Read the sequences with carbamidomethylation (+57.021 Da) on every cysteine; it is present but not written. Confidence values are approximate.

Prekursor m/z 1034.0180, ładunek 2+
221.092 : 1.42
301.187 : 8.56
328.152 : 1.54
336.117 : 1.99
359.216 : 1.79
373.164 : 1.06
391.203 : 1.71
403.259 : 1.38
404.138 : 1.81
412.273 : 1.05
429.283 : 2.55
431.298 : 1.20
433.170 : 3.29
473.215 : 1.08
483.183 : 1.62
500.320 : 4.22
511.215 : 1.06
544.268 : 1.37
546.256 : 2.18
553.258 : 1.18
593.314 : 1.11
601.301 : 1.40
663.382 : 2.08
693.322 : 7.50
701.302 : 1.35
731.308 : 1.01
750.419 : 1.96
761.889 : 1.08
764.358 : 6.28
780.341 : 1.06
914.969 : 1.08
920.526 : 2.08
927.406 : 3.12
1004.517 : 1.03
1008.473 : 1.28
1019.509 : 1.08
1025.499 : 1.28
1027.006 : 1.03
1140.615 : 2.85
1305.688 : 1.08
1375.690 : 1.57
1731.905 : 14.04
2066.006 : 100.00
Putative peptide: GYDPLFAYGYGLSYAKPGK
Match probability: 0.99
Monoisotopic mass: 2066.0149 Da; Mass error: +3.2 ppm; Matched intensity: 32%
Peak labels: 1731.905 is y16; 301.187 is y3; 693.322 is b6; 764.358 is b7; 500.320 is y5; 433.170 is b4; 1140.615 is y11; 429.283 is y4; 546.256 is b5; 663.382 is y6; 920.526 is y9; 336.117 is b3; 750.419 is y7; 221.092 is b2; 1025.499 is precursor-NH3²⁺; 914.969 is y17-H2O²⁺

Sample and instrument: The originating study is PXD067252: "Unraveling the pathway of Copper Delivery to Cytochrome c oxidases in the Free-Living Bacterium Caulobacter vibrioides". Sample source (organism): Caulobacter vibrioides NA1000. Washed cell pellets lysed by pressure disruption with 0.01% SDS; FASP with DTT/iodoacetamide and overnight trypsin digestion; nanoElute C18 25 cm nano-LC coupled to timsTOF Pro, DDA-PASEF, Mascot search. For digestion, trypsin was used. What were the spectra measured on? timsTOF Pro.